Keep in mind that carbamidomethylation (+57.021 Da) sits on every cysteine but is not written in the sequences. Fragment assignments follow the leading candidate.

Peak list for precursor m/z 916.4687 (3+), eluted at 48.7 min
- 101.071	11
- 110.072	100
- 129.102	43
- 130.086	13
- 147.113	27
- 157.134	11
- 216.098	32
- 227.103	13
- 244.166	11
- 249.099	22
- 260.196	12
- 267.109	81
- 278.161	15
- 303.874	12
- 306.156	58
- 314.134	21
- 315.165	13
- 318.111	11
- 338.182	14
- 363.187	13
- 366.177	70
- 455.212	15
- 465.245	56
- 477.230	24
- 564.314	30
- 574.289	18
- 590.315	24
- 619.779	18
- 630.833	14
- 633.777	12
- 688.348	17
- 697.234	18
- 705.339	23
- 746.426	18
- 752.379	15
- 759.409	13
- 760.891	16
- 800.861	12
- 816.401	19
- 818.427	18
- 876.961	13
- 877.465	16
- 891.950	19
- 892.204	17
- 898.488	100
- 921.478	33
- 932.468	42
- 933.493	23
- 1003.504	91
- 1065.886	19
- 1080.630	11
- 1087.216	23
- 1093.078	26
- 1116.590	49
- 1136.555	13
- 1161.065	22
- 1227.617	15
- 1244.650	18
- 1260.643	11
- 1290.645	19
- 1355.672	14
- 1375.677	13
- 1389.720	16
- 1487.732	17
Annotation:
mz,ion
147.113,y1
363.187,y3
477.230,y4
590.315,y5
705.339,y6
818.427,y7
932.468,y8
1003.504,y9
1116.590,y10
1244.650,y11
1487.732,y13
267.109,b2
366.177,b3
465.245,b4
564.314,b5
921.478,b8
574.289,b10(2+)
630.833,b11(2+)
1375.677,b12
688.348,b12(2+)
752.379,b13(2+)
816.401,b14(2+)
129.102,y1-H2O
130.086,y1-NH3
1227.617,y11-NH3
1355.672,y12-NH3
249.099,b2-H2O
338.182,a3
227.103,internal-PE
315.165,internal-LNS
455.212,internal-DPEL
101.071,immonium Q
110.072,immonium H
Top candidate: (ac)-SHVVVKNDPELDQQLANLDLNSEK
Reliability: almost certain
Modifications: acetylation on the N-terminus; Molecular formula: C117H191N33O43; Theoretical neutral mass: 2746.3774 Da; Precursor mass error: +2.5 ppm; Intensity explained: 61%; Backbone bonds with an ion: 18 of 23; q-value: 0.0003; Precursor neutral mass: 2746.384 Da

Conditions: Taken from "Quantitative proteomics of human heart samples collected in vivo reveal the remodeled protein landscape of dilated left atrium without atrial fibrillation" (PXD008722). The sample was taken from Homo sapiens. Experimental condition: material: right atrium biopsy; clinical group: mitral valve regurgitation; fraction: 7. Enzyme: trypsin. Setup: Q Exactive, HCD.